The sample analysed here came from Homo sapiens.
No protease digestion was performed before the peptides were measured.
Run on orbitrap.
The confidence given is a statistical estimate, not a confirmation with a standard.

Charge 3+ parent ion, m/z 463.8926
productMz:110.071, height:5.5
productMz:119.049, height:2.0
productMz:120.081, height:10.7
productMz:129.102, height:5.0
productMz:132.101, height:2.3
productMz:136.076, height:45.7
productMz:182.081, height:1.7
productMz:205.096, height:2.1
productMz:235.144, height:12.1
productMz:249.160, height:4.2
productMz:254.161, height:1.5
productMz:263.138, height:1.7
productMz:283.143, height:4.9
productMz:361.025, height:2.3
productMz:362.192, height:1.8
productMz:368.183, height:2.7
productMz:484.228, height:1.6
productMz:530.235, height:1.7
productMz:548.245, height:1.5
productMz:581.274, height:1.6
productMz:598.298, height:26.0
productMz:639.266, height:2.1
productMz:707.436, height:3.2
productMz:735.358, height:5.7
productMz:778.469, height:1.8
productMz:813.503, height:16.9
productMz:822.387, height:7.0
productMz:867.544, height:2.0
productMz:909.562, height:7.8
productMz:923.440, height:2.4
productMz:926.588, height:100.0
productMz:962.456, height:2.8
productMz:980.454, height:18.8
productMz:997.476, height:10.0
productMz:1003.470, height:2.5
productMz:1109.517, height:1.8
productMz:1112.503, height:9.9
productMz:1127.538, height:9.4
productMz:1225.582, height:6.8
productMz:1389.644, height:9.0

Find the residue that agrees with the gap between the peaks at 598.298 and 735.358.
It works out to 137.060, which fits histidine (H) (residue mass 137.059).

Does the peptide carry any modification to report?
No, none to report.

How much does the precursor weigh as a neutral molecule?
The expression (m/z − 1.00728) × 3 evaluates to 1388.656 Da.

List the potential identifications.
VYFGTSHPRYY (confidence 99%)

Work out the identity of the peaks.
imm(H) at 110.071 | imm(F) at 120.081 | imm(Y) at 136.076 | y1 at 182.081 | int(FG) at 205.096 | a2 at 235.144 | int(PR) at 254.161 | b2 at 263.138 | y5++ at 368.183 | y4-NH3 at 581.274 | y4 at 598.298 | y5 at 735.358 | y6 at 822.387 | y7 at 923.440 | y8-H2O at 962.456 | y8 at 980.454 | y9-H2O at 1109.517 | y9 at 1127.538

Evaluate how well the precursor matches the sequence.
The calculated m/z comes out at 463.8911, for an error of +3.3 ppm.

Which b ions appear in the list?
b2.